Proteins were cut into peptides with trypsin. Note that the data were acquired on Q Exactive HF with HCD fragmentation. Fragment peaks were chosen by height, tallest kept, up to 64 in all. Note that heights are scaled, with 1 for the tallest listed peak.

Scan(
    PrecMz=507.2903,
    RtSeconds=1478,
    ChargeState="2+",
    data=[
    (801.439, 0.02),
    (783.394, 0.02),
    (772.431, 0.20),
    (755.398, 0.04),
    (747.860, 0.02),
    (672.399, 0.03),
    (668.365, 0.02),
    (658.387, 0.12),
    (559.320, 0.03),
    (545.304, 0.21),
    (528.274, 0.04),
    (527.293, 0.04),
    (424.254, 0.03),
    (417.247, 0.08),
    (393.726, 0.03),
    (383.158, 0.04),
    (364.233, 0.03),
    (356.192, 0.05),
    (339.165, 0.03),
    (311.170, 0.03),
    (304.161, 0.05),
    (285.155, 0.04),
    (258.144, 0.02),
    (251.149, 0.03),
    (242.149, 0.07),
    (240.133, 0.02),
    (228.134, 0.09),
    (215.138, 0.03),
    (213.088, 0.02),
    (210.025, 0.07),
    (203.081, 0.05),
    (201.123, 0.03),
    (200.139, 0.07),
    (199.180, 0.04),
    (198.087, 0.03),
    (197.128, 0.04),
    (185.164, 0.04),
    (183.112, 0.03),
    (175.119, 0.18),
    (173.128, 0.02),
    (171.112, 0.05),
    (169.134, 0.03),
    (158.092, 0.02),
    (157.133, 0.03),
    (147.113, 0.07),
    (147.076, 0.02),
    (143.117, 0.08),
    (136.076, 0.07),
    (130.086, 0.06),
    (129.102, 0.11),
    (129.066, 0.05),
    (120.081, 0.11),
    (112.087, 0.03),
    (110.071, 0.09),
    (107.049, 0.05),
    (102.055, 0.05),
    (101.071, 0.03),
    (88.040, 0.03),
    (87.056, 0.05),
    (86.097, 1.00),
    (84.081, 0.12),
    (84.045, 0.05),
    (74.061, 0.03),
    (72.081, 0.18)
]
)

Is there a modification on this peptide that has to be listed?
No modifications to list.

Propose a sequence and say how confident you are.
LQQVQLER
Certainty: 90%

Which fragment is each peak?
{"y1": 175.119, "y2": 304.161, "y3": 417.247, "y4": 545.304, "y6": 772.431, "b2": 242.149, "y1-NH3": 158.092, "y4-H2O": 527.293, "y4-NH3": 528.274, "y6-NH3": 755.398, "internal QV-CO": 200.139, "internal QV": 228.134, "internal QQV": 356.192, "immonium V": 72.081, "immonium E-H2O": 84.045, "immonium L/I": 86.097, "immonium Q": 101.071, "immonium E": 102.055, "immonium R-NH3": 112.087}

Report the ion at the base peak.
m/z 86.097 is immonium L/I: the immonium ion of leucine or isoleucine.

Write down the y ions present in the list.
y1, y2, y3, y4 and y6.

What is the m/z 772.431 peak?
m/z 772.431 = y6; the last 6 residues (QVQLER), charge 1+.